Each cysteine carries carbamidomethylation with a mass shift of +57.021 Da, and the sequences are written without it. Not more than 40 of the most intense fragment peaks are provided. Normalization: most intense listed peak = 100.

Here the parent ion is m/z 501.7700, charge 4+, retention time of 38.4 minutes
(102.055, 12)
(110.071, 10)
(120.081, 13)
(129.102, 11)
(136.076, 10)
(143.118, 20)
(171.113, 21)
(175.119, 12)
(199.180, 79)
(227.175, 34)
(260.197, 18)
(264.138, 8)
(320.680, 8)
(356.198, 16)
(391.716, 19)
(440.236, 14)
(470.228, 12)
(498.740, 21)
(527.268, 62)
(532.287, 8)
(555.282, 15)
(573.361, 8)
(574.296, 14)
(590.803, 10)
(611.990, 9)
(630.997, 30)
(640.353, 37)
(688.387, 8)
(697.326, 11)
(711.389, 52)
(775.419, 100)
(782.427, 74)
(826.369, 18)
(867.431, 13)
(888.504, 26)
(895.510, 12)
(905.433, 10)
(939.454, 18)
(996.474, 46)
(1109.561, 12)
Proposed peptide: LGIARPEQDEIAALSHQR
Chance of being right: 0.99
Mods: none | Elemental formula: C85H142N28O28 | Calculated monoisotopic mass: 2003.0548 Da | Error: -2.0 ppm | Explained intensity: 49% | Measured neutral mass: 2003.051 Da
Peak assignments: 102.055 (imm E), 110.071 (imm H), 143.118 (a_2), 171.113 (b_2), 175.119 (y_1), 264.138 (y_4++), 320.680 (y_5++), 356.198 (y_6++), 391.716 (y_7++), 440.236 (y_3), 527.268 (y_4), 555.282 (b_10++), 574.296 (y_15+++), 611.990 (y_16+++), 630.997 (y_17+++), 640.353 (y_5), 711.389 (y_6), 782.427 (y_7), 895.510 (y_8), 1109.561 (b_10)

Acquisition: The peptides result from digestion with trypsin. Data were collected with HCD fragmentation on Orbitrap Exploris 480.